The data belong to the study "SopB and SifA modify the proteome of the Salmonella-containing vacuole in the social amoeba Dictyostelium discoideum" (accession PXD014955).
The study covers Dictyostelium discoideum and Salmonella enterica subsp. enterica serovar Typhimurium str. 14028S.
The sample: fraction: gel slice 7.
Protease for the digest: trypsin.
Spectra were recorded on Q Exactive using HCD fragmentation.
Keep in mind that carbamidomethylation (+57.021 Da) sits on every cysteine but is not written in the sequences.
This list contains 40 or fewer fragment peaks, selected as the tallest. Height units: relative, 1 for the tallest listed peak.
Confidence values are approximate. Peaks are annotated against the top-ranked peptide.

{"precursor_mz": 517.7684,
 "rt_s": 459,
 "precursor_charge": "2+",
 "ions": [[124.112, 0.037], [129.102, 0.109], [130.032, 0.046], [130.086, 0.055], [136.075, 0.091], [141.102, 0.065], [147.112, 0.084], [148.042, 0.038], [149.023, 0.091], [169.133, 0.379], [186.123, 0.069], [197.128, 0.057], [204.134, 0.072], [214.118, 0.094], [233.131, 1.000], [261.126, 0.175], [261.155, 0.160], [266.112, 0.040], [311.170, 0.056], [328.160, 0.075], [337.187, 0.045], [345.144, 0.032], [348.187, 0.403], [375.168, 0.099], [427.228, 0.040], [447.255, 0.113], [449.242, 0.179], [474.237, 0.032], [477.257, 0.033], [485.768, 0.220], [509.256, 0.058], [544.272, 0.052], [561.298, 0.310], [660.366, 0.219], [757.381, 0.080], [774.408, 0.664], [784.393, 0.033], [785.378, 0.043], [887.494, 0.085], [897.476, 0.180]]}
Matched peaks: 147.112 is y1, 204.134 is y2, 261.155 is y3, 348.187 is y4, 447.255 is y5, 561.298 is y6, 660.366 is y7, 774.408 is y8, 887.494 is y9, 261.126 is b2, 375.168 is b3, 474.237 is b4, 129.102 is y1-18, 130.086 is y1-17, 186.123 is y2-18, 544.272 is y6-17, 757.381 is y8-17, 197.128 is b2-64, 311.170 is b3-64, 233.131 is a2, 485.768 is precursor-64(2+), 509.256 is precursor-17(2+), 214.118 is internal-NV, 328.160 is internal-NVN, 427.228 is internal-NVNV
Likeliest peptide: M[Oxidation]INVNVSGGK - 0.99
Mods: oxidation on M1 | Calculated mass: 1033.5226 Da | Mass error: -0.4 ppm | Matched intensity: 77% | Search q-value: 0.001 | Organism: Dictyostelium discoideum | Neutral mass: 1033.522 Da | Order not fixed by the main ion series: none